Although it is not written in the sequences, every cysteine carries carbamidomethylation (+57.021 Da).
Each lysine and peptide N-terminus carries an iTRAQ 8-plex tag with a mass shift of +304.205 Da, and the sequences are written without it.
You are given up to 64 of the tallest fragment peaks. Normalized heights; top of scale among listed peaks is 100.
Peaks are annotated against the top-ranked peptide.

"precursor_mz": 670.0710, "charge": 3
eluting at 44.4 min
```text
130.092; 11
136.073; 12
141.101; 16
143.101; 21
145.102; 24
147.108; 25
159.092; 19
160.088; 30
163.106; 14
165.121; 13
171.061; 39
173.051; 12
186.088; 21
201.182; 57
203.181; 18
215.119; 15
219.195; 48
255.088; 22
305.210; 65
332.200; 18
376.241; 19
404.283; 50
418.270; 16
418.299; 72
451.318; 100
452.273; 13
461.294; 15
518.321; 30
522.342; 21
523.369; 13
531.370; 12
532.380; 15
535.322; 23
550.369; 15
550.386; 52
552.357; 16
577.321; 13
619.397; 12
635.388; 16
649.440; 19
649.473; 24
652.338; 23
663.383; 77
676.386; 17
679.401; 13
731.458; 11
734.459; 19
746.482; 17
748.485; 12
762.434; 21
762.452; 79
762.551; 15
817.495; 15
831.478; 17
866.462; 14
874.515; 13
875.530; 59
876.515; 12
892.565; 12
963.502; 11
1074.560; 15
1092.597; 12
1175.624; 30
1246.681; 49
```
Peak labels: [(451.318, "y1+ +K"), (550.386, "y2+ +V"), (762.551, "y4+ +IV"), (404.283, "b1+ +V"), (535.322, "b2+ +M"), (663.383, "b3+ +Q"), (762.452, "b4+ +V"), (875.530, "b5+ +L"), (1175.624, "b8+ +NAD"), (1246.681, "b9+ +A"), (532.380, "y2-H2O+"), (635.388, "a3+"), (734.459, "a4+")]
Top candidate: VMQVLNADAIVVK
Confidence in the match: 0.99
Next best: -
PTMs: only the fixed ones
Molecular formula: C76[13C]14H158N22[15N]2O24S
Monoisotopic mass: 2007.2012 Da
Precursor error: -5.0 ppm
Matched intensity: 36%
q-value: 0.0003
Source protein: Staphylococcal nuclease domain-containing protein 1 (Snd1, Q78PY7)
Observed mass: 2007.191 Da
Order not shown by the fragments: N6-D8, I10-V11

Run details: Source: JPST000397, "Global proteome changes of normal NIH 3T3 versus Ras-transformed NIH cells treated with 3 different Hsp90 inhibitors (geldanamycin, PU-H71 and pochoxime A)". The sample was taken from Mus musculus. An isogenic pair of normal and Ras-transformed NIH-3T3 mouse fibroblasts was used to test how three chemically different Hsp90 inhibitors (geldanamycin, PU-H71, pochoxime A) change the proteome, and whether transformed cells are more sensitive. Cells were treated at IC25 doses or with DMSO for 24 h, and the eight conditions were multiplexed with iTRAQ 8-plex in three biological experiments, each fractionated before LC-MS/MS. Experimental condition: material: cultured fibroblast cells; time: 24 h treatment; medium: DMEM with 10% fetal bovine serum; mixed in run: normal NIH-3T3 and Ras-transformed NIH-3T3 cells treated with vehicle (DMSO), geldanamycin, PU-H71 or pochoxime A. The digesting enzyme was trypsin. Data acquired on TripleTOF 5600.